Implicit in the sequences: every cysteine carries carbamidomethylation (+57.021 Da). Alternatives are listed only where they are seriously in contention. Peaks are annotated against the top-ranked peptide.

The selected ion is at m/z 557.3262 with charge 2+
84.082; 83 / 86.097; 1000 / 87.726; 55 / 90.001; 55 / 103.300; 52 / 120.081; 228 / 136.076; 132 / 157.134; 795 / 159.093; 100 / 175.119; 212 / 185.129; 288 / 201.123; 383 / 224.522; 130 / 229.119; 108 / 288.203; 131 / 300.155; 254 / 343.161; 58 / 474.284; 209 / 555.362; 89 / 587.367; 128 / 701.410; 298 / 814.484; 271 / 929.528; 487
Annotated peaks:
86.10 → Imm-L/I
157.13 → a2
159.09 → Imm-W
175.12 → y1
185.13 → b2
201.12 → internal LD-CO
229.12 → internal LD
288.20 → y2
300.16 → b3
343.16 → internal DLN
474.28 → y3
587.37 → y4
701.41 → y5
929.53 → y7
Assignment: ALDLNIWLR 0.99
Theoretical neutral mass: 1112.6342 Da; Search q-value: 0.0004; Source protein: FAD/NAD(P)-binding domain-containing protein (SMACR_05687, A0A8S8ZW16); Protein's organism: Sordaria macrospora; Observed mass: 1112.638 Da

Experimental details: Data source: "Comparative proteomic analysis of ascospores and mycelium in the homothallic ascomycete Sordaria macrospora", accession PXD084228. Organism(s): Sordaria macrospora. Sample details: genotype: wild type; medium: SWG medium. Enzymatic digestion was performed using trypsin. Instrument used: Q Exactive HF. Fragmentation used: HCD.